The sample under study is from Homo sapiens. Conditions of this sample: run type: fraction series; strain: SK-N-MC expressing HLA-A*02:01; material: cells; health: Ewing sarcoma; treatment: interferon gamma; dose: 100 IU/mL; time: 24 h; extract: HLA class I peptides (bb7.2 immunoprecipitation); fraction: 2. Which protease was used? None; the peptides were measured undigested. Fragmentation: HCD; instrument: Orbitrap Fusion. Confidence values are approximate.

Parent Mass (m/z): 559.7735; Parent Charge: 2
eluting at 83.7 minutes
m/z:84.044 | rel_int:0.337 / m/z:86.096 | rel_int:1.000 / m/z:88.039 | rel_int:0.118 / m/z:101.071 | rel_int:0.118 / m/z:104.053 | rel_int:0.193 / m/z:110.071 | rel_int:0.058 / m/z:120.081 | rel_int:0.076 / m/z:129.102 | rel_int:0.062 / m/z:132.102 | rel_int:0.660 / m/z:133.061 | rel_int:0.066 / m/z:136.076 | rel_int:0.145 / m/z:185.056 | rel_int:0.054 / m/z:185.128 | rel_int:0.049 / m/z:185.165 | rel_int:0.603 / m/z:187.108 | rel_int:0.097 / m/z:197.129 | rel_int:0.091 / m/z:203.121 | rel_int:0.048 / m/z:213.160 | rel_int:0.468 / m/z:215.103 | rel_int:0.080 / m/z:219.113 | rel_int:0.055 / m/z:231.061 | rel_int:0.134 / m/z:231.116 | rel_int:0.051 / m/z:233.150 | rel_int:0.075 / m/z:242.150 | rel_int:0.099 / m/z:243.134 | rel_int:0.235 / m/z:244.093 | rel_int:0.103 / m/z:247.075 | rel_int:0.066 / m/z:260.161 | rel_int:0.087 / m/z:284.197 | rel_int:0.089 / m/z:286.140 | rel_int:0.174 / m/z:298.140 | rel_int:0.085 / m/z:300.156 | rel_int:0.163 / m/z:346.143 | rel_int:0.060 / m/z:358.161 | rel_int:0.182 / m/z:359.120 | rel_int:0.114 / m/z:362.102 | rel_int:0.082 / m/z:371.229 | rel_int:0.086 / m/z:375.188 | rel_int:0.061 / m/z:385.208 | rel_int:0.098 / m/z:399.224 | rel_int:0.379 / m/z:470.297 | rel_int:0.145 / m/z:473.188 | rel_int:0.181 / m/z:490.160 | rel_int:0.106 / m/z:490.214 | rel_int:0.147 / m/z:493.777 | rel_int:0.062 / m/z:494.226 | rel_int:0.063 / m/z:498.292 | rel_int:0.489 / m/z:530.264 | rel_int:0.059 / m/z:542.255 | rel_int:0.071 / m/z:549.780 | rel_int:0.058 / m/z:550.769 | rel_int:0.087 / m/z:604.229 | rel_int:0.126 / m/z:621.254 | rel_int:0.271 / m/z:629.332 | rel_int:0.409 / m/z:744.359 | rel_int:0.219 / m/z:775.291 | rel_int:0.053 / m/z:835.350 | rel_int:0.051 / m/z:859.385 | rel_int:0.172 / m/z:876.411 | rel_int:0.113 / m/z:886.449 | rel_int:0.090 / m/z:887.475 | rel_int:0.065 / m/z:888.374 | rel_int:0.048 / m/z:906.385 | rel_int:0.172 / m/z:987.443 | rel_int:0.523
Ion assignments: y1 +L = 132.102; y2 +Q = 260.161; y3 +D = 375.188; y4 +D = 490.214; y5 +M = 621.254; y7 +DV = 835.350; y8 +A = 906.385; b2 +VL = 213.160; b3 +A = 284.197; b4 +D = 399.224; b5 +V = 498.292; b6 +M = 629.332; b7 +D = 744.359; b8 +D = 859.385; b9 +Q = 987.443; y2-H2O = 242.150; y2-NH3 = 243.134; y3-NH3 = 358.161; y4-NH3 = 473.188; y5-NH3 = 604.229; y8-H2O = 888.374; a2 = 185.165; a4 = 371.229; a5 = 470.297; p-H2O^2 = 550.769; int. LA = 185.128; int. DV-CO = 187.108; int. VM-CO = 203.121; int. DV = 215.103; int. DD = 231.061; int. VM = 231.116; int. DQ = 244.093; int. MD = 247.075; int. ADV = 286.140; int. LAD = 300.156; int. DVM = 346.143; int. DDQ = 359.120; int. MDD = 362.102; int. MDDQ = 490.160; imm(Q-NH3) = 84.044; imm(L/I) = 86.096; imm(D) = 88.039; imm(Q) = 101.071; imm(M) = 104.053
Best hit: VLADVMDDQL
Match confidence: 0.99
Calculated monoisotopic mass: 1117.5325 Da
Mass error: -0.1 ppm
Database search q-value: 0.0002
Taxon: Homo sapiens
Observed mass: 1117.532 Da
Order not fixed by the main ion series: V1-L2